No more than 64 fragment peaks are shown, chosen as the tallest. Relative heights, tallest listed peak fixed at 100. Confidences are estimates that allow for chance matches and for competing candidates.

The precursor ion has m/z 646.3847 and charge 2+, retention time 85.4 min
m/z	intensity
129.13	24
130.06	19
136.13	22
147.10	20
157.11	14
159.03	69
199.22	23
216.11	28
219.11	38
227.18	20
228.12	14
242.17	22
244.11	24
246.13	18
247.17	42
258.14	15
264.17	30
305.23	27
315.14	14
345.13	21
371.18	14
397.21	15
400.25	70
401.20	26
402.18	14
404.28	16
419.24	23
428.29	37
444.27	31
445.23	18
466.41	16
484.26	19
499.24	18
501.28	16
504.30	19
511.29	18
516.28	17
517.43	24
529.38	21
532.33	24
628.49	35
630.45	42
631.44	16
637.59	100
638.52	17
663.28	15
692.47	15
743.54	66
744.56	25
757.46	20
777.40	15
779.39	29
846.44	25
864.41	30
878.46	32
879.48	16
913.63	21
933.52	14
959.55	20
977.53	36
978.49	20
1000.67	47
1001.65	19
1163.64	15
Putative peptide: QYSGIIIIVSAK, firm, 99%
Mods: none
Calculated mass: 1290.7547 Da
Share of listed intensity explained: 35%
Bonds covered: 9 of 11
Order not fixed by the main ion series: G4-I5, S10-A11
Ion assignments:
- y1, 147.10
- y3, 305.23
- y4, 404.28
- y5, 517.43
- y6, 630.45
- y7, 743.54
- y9, 913.63
- y10, 1000.67
- y11, 1163.64
- y1-H2O, 129.13
- b4-NH3, 419.24
- b5-NH3, 532.33
- b7-H2O, 757.46
- a2, 264.17
- p-H2O²⁺, 637.59
- imm Y, 136.13
- y6 M+1, 631.44
- y7 M+1, 744.56
- y10 M+1, 1001.65

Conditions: Digest: trypsin. Mass spectrometer Orbitrap Fusion, fragmentation HCD. Fragment masses are of low resolution, good to about 0.5 m/z.